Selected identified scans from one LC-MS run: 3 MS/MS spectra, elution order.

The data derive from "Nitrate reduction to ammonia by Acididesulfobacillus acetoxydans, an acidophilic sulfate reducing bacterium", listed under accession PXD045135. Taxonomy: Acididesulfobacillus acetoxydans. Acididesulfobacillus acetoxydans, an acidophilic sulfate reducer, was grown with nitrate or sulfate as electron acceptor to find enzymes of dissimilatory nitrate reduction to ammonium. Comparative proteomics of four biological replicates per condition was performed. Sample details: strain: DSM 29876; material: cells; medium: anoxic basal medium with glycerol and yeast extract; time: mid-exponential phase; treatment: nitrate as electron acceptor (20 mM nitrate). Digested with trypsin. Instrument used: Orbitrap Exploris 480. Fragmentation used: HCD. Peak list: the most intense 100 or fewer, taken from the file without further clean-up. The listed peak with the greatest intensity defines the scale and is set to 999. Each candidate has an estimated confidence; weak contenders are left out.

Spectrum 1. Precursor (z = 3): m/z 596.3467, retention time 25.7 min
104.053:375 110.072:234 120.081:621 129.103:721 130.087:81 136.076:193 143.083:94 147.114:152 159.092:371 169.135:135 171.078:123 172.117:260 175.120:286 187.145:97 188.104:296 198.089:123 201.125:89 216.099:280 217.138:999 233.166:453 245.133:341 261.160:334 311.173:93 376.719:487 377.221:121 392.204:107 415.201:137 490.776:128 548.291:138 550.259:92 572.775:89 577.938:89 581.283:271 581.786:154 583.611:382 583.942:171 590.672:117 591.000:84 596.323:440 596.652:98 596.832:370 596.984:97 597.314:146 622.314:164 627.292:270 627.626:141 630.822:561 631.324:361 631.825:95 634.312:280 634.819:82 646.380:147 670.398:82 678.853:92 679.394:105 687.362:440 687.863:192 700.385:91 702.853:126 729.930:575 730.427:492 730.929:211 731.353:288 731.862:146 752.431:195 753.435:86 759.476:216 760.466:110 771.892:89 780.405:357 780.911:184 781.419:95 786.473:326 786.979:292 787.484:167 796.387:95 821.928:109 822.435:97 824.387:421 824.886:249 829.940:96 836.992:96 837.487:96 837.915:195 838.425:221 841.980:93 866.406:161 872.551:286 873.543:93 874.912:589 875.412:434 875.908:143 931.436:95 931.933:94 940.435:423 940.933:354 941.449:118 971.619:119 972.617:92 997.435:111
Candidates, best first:
- NTITEEKVLLEELKK, near certain, 99%
Annotation:
* 129.10 = y1-H2O
* 130.09 = y1-NH3
* 147.11 = y1
* 188.10 = a2
* 198.09 = b2-H2O
* 216.10 = b2
* 311.17 = b3-H2O
* 590.67 = parent-NH3^3
* 646.38 = y5
* 670.40 = y11-H2O^2
* 679.39 = y11^2
* 729.93 = y12^2
* 730.43 = y12^2+i
* 730.93 = y12^2+2i
* 759.48 = y6
* 786.47 = y13^2
* 786.98 = y13^2+i
* 787.48 = y13^2+2i
* 836.99 = y14^2
* 837.49 = y14^2+i
* 872.55 = y7
* 971.62 = y8
* 972.62 = y8+i

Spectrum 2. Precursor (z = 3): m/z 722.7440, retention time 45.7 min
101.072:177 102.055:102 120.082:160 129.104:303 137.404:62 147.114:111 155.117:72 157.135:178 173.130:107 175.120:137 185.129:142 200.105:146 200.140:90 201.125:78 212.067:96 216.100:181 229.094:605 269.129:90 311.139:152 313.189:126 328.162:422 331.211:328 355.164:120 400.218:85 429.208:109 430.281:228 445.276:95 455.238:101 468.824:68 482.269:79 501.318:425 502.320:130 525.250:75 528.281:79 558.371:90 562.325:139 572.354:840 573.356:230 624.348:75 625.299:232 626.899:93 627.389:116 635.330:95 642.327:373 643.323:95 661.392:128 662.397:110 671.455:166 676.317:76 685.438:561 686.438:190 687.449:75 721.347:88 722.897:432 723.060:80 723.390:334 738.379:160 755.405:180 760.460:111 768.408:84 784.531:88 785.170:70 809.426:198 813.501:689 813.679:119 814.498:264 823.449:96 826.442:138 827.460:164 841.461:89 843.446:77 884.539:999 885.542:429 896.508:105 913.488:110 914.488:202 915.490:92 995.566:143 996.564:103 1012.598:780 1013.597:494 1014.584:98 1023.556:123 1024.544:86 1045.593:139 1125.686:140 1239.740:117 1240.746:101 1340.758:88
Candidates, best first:
- NNVTNVLATNIQAQLAAVGVR, near certain, 99%
Annotation:
* 101.07 = immonium Q
* 157.14 = int(LA-CO)
* 173.13 = int(VT-CO)
* 175.12 = y1
* 185.13 = int(LA)
* 200.11 = int(QA)
* 201.13 = int(VT)
* 212.07 = b2-NH3
* 216.10 = int(TN)
* 229.09 = b2
* 311.14 = b3-NH3
* 313.19 = int(IQA)
* 328.16 = b3
* 331.21 = y3
* 400.22 = int(LATN)
* 429.21 = b4
* 430.28 = y4
* 501.32 = y5
* 502.32 = y5+i
* 525.25 = b5-H2O
* 572.35 = y6
* 573.36 = y6+i
* 625.30 = b6-NH3
* 642.33 = b6
* 685.44 = y7
* 686.44 = y7+i
* 738.38 = b7-NH3
* 755.41 = b7
* 809.43 = b8-NH3
* 813.50 = y8
* 814.50 = y8+i
* 826.44 = b8
* 884.54 = y9
* 885.54 = y9+i
* 995.57 = y10-NH3
* 996.56 = y10-NH3+i
* 1012.60 = y10
* 1013.60 = y10+i
* 1125.69 = y11
* 1239.74 = y12
* 1240.75 = y12+i
* 1340.76 = y13

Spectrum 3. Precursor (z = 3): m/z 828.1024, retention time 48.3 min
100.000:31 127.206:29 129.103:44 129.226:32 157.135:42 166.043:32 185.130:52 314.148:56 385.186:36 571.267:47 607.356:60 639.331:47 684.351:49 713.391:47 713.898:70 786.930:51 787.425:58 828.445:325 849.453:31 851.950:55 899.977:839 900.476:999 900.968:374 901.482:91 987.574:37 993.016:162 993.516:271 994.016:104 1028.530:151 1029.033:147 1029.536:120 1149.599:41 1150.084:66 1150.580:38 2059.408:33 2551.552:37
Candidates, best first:
- IAGGQAWPEFPDLAEEVREVLR, very likely, 90%
Annotation:
* 157.14 = a2
* 185.13 = b2
* 314.15 = int(AGGQ)
* 607.36 = y10^2
* 684.35 = b7
* 713.39 = y12^2
* 713.90 = y12^2+i
* 786.93 = y13^2
* 787.43 = y13^2+i
* 899.98 = y15^2
* 900.48 = y15^2+i
* 993.02 = y16^2
* 993.52 = y16^2+i
* 994.02 = y16^2+2i
* 1028.53 = y17^2
* 1029.03 = y17^2+i
* 1029.54 = y17^2+2i
* 1149.60 = y20^2